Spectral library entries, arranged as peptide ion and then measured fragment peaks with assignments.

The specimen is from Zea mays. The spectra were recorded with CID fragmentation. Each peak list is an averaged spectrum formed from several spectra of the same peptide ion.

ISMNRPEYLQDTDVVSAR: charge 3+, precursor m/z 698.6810
| 333.182 | 13 | = y3
| 432.249 | 31 | = y4
| 486.733 | 8 | = y9-18^2
| 495.737 | 10 | = y9^2
| 496.231 | 20 | = b8^2
| 531.316 | 28 | = y5
| 538.772 | 9 |
| 552.771 | 14 | = b9^2
| 561.282 | 8 |
| 602.299 | 13 | = b5
| 616.798 | 19 | = b10^2
| 646.341 | 45 | = y6
| 674.312 | 17 | = b11^2
| 692.667 | 9 | = parent-18^3
| 692.999 | 13 | = parent-17^3
| 724.833 | 10 | = b12^2
| 746.854 | 6 | = y13^2
| 747.388 | 50 | = y7
| 782.346 | 14 | = b13^2
| 828.391 | 19 | = b7
| 844.403 | 7 | = y8-18
| 862.414 | 82 | = y8
| 878.371 | 9 |
| 881.926 | 13 | = y15^2
| 938.937 | 9 | = y16-17^2
| 947.446 | 36 | = y16^2
| 973.443 | 12 | = b8-18
| 982.454 | 14 | = y17-17^2
| 990.470 | 43 | = y9
| 991.461 | 100 |
| 1104.536 | 26 | = b9
Match probability: 0.99